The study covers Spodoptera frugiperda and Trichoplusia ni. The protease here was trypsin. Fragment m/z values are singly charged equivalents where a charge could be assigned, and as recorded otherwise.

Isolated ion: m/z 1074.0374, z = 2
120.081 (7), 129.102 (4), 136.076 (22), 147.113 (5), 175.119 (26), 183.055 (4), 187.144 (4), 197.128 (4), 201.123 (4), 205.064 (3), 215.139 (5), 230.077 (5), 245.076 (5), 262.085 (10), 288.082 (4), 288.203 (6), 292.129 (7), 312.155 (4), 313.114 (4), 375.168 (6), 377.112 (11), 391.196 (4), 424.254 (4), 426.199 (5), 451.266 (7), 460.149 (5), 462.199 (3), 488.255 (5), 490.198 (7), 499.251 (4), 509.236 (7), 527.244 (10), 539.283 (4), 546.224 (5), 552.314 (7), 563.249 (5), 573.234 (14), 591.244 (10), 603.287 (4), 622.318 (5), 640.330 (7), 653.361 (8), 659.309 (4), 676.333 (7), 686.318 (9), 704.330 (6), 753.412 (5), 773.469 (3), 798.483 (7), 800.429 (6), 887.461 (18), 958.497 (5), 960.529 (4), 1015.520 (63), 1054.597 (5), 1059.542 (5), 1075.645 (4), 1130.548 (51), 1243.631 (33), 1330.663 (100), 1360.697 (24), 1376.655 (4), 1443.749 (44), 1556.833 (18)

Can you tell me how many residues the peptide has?
It has 20 residues.

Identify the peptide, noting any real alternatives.
LTDGGM(+15.99)LLSIDGASFTTYLR
Chance of being right: 99%
Runners-up: none in contention

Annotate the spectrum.
175.119 y(1), 288.203 y(2), 451.266 y(3), 552.314 y(4), 653.361 y(5), 800.429 y(6), 887.461 y(7), 958.497 y(8), 1015.520 y(9), 1130.548 y(10), 1243.631 y(11), 622.318 y(11)^2, 1330.663 y(12), 1443.749 y(13), 1556.833 y(14), 215.139 b(2), 591.244 b(6), 704.330 b(7), 197.128 b(2)-H2O, 312.155 b(3)-H2O, 426.199 b(5)-H2O, 527.244 b(6)-CH4SO, 573.234 b(6)-H2O, 640.330 b(7)-CH4SO, 686.318 b(7)-H2O, 753.412 b(8)-CH4SO, 187.144 a(2), 563.249 a(6), 676.333 a(7), 201.123 int. LS, 205.064 int. GM(+15.99), 230.077 int. DGG, 262.085 int. GGM(+15.99), 375.168 int. GGM(+15.99)L, 377.112 int. DGGM(+15.99), 120.081 imm F, 136.076 imm Y

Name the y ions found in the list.
y1, y2, y3, y4, y5, y6, y7, y8, y9, y10, y11, y12, y13 and y14.

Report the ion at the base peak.
m/z 1330.663 is y(12): the last 12 residues (SIDGASFTTYLR), charge 1+.

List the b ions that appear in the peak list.
b2, b6 and b7.